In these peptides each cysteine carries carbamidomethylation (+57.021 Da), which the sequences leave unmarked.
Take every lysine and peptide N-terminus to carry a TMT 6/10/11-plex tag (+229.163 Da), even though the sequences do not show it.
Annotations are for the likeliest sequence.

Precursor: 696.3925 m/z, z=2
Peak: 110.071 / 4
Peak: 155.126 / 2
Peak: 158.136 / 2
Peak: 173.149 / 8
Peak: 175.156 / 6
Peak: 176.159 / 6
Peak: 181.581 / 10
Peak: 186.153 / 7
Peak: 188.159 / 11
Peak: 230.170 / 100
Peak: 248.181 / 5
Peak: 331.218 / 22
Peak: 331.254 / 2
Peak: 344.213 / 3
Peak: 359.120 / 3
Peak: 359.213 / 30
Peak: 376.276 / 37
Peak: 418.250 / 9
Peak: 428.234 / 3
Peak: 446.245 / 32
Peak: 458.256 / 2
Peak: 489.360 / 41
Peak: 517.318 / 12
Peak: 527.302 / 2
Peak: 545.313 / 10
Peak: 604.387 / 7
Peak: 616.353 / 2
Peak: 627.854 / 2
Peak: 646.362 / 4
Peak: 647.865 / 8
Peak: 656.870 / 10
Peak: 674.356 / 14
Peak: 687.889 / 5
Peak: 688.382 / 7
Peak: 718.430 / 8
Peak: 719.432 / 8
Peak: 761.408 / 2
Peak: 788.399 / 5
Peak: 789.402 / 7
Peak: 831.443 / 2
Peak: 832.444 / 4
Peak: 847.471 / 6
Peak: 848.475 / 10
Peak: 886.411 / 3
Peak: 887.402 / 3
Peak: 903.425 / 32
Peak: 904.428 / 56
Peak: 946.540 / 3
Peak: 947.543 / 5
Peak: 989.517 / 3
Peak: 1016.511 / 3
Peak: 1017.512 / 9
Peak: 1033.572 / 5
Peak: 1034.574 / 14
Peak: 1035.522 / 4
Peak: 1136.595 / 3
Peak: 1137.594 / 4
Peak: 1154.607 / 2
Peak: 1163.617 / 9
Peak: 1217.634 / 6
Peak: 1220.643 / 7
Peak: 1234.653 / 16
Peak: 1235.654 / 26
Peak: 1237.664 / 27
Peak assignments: 376.276 = y1 +K, 489.360 = y2 +I, 604.387 = y3 +D, 718.430 = y4 +N, 847.471 = y5 +E, 946.540 = y6 +V, 1033.572 = y7 +S, 359.213 = b1 +E, 446.245 = b2 +S, 545.313 = b3 +V, 674.356 = b4 +E, 788.399 = b5 +N, 903.425 = b6 +D, 1016.511 = b7 +I, 428.234 = b2-H2O, 527.302 = b3-H2O, 331.218 = a1, 418.250 = a2, 517.318 = a3, 646.362 = a4, 359.120 = internal END, 230.170 = tag ion
First choice: ESVENDIK [0.99]
Precursor error: -0.4 ppm | Intensity explained: 54% | Backbone bonds with an ion: 7 of 7 | Source protein: Merozoite surface protein 1 (MSP1, Q8I0U8) | Location: 1432-1439 | Observed mass: 1390.770 Da

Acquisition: Sample source (organism): Plasmodium falciparum 3D7. Conditions of this sample: strain: 3D7 DiCre PP7-HA:loxP; material: schizonts (saponin-lysed parasite pellet); medium: RPMI 1640 with Albumax II in human erythrocytes; extract: SMOAC phosphopeptide enrichment, basic reversed-phase fractionation; tmt channels: vehicle (DMSO) vs rapamycin-induced PP7 disruption, 5 each; fraction: fraction 4. Enzyme used for proteolysis: trypsin. Acquired on Orbitrap Eclipse with HCD.